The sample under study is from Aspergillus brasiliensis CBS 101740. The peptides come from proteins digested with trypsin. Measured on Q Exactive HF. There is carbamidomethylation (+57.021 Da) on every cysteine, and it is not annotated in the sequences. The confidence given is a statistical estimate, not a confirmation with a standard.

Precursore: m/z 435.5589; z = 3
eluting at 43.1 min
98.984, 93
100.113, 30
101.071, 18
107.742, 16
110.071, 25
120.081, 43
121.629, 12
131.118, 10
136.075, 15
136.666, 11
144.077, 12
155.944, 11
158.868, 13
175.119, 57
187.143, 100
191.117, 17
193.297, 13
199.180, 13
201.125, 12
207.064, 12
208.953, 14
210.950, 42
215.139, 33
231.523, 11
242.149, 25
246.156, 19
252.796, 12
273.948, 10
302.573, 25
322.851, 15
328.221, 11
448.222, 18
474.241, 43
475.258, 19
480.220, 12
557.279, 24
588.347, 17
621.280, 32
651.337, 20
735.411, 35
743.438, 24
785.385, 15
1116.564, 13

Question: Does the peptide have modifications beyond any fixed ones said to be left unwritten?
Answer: Yes, this peptide carries oxidation on M7.

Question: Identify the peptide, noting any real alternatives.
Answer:
* TLLQEVM[Oxidation]NNAR [firm, 99%]

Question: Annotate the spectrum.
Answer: 175.12: y1 +R | 246.16: y2 +A | 474.24: y4 +NN | 621.28: y5 +M[Oxidation] | 215.14: b2 +TL | 328.22: b3 +L | 557.28: y5-CH4SO | 785.39: y7-CH4SO | 480.22: y8-H2O^2 | 187.14: a2 | 101.07: imm. Q

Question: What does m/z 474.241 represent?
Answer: It is y4 at m/z 474.241: the last 4 residues (NNAR), charge 1+.

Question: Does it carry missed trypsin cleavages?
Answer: None were missed.